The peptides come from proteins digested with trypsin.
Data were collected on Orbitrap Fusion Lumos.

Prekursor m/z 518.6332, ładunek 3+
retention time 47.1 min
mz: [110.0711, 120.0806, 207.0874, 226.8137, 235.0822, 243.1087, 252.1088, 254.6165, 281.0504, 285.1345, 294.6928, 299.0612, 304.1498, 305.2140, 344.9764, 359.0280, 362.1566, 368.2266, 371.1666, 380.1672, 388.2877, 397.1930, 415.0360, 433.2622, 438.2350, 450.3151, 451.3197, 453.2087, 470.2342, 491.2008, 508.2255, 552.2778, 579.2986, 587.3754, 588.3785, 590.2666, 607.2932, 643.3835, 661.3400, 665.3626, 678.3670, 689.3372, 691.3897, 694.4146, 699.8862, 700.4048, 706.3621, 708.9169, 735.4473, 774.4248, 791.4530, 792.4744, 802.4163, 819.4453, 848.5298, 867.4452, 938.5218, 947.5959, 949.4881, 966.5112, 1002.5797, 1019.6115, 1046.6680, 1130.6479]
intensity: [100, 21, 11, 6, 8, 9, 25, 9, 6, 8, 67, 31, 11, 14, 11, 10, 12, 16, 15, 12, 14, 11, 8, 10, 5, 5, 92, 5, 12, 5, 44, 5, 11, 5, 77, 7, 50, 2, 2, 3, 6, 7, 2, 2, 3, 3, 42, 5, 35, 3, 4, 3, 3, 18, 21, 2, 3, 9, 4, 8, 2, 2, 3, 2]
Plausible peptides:
1. HNQQVVLFHK[TMTpro] (confidence 99%)
Mods: a TMTpro tag on K10; Elemental formula: C65[13C]7H113N19[15N]2O17; Calculated mass: 1552.8799 Da; Error: -1.4 ppm; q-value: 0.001; Order not shown by the fragments: none
Ion assignments:
imm. H 110.0711
imm. F 120.0806
b2-17 235.0822
internal NQ 243.1087
b2 252.1088
b4^2 254.6165
internal FH 285.1345
y2^2 294.6928
b5^2 304.1498
cleaved tag 305.2140
b3-18 362.1566
y3^2 368.2266
internal NQQ 371.1666
b3 380.1672
y1 451.3197
internal NQQV 470.2342
b4-17 491.2008
b4 508.2255
a5 579.2986
y2 588.3785
b5-17 590.2666
b5 607.2932
y8-17^2 643.3835
a6 678.3670
b6-17 689.3372
y9-17^2 700.4048
b6 706.3621
y9^2 708.9169
y3 735.4473
a7 791.4530
b7-17 802.4163
b7 819.4453
y4 848.5298
a8 938.5218
y5 947.5959
b8-17 949.4881
b8 966.5112
y6 1046.6680